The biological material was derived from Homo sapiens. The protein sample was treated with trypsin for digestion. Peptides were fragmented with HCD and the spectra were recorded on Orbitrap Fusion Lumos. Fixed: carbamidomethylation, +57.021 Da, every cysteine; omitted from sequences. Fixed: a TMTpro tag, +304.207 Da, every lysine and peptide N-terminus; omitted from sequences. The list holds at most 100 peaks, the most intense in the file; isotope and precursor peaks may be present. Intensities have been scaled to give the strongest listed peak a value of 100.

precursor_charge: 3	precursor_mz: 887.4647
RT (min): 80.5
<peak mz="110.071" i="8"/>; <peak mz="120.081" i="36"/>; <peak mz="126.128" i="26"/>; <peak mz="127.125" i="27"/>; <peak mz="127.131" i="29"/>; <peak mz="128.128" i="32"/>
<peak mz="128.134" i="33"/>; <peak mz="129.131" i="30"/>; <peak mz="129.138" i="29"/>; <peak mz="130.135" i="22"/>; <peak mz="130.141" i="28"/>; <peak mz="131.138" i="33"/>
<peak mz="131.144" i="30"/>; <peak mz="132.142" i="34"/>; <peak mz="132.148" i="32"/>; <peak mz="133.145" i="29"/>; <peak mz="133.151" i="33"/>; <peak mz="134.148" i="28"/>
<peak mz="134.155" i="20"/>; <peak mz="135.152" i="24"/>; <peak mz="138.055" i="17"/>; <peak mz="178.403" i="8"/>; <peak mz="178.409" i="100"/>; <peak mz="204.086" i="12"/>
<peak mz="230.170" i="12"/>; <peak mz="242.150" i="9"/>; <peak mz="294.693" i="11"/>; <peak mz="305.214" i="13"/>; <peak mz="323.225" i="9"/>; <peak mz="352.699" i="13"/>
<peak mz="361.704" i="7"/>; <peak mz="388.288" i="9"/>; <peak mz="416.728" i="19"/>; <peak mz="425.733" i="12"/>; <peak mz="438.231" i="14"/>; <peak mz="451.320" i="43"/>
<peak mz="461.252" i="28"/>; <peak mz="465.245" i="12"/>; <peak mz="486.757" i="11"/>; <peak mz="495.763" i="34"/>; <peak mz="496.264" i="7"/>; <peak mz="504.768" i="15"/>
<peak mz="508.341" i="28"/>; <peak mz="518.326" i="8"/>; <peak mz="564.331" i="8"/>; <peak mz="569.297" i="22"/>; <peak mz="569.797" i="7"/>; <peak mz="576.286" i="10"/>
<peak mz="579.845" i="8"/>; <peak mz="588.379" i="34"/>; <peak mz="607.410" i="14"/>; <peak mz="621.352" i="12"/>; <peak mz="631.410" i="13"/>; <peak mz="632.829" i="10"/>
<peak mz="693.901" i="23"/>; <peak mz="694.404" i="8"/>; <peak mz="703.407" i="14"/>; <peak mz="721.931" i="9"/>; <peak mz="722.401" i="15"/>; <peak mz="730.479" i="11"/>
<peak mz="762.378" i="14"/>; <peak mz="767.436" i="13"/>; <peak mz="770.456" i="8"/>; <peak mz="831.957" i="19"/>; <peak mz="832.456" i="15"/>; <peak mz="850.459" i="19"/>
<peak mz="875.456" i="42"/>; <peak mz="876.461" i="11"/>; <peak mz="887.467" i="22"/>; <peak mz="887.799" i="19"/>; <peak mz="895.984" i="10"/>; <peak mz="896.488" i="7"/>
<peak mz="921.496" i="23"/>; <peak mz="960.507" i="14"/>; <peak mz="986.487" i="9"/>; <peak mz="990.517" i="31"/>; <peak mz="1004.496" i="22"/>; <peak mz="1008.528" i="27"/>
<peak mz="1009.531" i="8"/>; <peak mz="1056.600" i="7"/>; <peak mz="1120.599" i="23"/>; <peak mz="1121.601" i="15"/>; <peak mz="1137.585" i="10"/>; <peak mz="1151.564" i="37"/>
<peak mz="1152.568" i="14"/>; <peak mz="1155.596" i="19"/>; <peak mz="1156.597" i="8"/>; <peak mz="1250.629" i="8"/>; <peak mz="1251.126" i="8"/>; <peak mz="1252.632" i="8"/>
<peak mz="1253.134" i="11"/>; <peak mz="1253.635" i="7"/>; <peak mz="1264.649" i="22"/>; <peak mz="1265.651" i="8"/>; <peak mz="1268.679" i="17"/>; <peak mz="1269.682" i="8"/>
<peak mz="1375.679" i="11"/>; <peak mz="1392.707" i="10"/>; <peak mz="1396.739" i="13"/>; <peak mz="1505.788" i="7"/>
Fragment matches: 451.320 -> y(1) +K, 588.379 -> y(2) +H, 294.693 -> y(2)^2+, 703.407 -> y(3) +D, 875.456 -> y(5) +GD, 438.231 -> y(5)^2+, 1004.496 -> y(6) +E, 1151.564 -> y(7) +F, 576.286 -> y(7)^2+, 1264.649 -> y(8) +L, 632.829 -> y(8)^2+, 1392.707 -> y(9) +Q, 1505.788 -> y(10) +L, 564.331 -> b(3) +GTT, 621.352 -> b(4) +G, 722.401 -> b(5) +T, 850.459 -> b(6) +Q, 921.496 -> b(7) +A, 1008.528 -> b(8) +S, 1155.596 -> b(9) +F, 1268.679 -> b(10) +L, 1396.739 -> b(11) +Q, 986.487 -> y(6)-H2O, 1375.679 -> y(9)-NH3, 990.517 -> b(8)-H2O, 1137.585 -> b(9)-H2O, 694.404 -> a(5), 887.467 -> p^3+, 242.150 -> LQ internal, 110.071 -> imm(H), 120.081 -> imm(F), 305.214 -> whole tag, 126.128 -> reporter, 127.125 -> reporter, 127.131 -> reporter, 128.128 -> reporter, 128.134 -> reporter, 129.131 -> reporter, 129.138 -> reporter, 130.135 -> reporter, 130.141 -> reporter, 131.138 -> reporter, 131.144 -> reporter, 132.142 -> reporter, 132.148 -> reporter, 133.145 -> reporter, 133.151 -> reporter, 134.148 -> reporter, 134.155 -> reporter, 135.152 -> reporter, 876.461 -> y(5) isotope, 887.799 -> p^3+ isotope, 1009.531 -> b(8) isotope, 1152.568 -> y(7) isotope, 1156.597 -> b(9) isotope, 1265.651 -> y(8) isotope, 1269.682 -> b(10) isotope
Putative peptide: GTTGTQASFLQLFEGDDHK
How sure: confident
Close rivals: none close
Molecular formula: C105[13C]14H184N26[15N]4O38; Intensity explained: 64%; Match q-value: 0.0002; Neutral mass: 2659.372 Da; Order not fixed by the main ion series: G1-T3, G15-D16